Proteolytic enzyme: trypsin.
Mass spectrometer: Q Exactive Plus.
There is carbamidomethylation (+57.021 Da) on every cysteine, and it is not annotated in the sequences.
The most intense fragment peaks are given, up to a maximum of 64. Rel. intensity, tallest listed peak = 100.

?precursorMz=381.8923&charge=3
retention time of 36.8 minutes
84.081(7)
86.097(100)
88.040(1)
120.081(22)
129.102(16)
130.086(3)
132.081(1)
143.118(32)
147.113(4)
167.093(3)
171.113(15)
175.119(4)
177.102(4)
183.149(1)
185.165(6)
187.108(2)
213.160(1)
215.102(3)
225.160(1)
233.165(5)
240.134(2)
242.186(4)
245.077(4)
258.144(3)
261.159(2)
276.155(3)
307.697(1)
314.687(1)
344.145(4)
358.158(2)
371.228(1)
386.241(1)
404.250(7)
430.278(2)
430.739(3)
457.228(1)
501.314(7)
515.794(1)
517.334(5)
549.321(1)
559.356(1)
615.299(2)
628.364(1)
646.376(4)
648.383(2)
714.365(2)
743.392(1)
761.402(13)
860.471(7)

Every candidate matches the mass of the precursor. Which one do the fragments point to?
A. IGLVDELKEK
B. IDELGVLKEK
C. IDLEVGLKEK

A, i.e. IGLVDELKEK.

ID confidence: 0.99
Peak annotations:
| m/z | ion |
|---|---|
| 84.081 | imm K-NH3 |
| 86.097 | imm L/I |
| 88.040 | imm D |
| 129.102 | y1-H2O |
| 130.086 | y1-NH3 |
| 143.118 | a2 |
| 147.113 | y1 |
| 171.113 | b2 |
| 185.165 | internal-LV-CO |
| 187.108 | internal-VD-CO |
| 213.160 | internal-LV |
| 215.102 | internal-VD |
| 242.186 | internal-LK |
| 245.077 | internal-DE |
| 258.144 | y2-H2O |
| 276.155 | y2 |
| 314.687 | y5-H2O++ |
| 344.145 | internal-VDE |
| 358.158 | internal-DEL |
| 371.228 | internal-ELK |
| 386.241 | y3-H2O |
| 404.250 | y3 |
| 430.739 | y7++ |
| 457.228 | internal-LVDE |
| 515.794 | y9++ |
| 517.334 | y4 |
| 628.364 | y5-H2O |
| 646.376 | y5 |
| 743.392 | y6-H2O |
| 761.402 | y6 |
| 860.471 | y7 |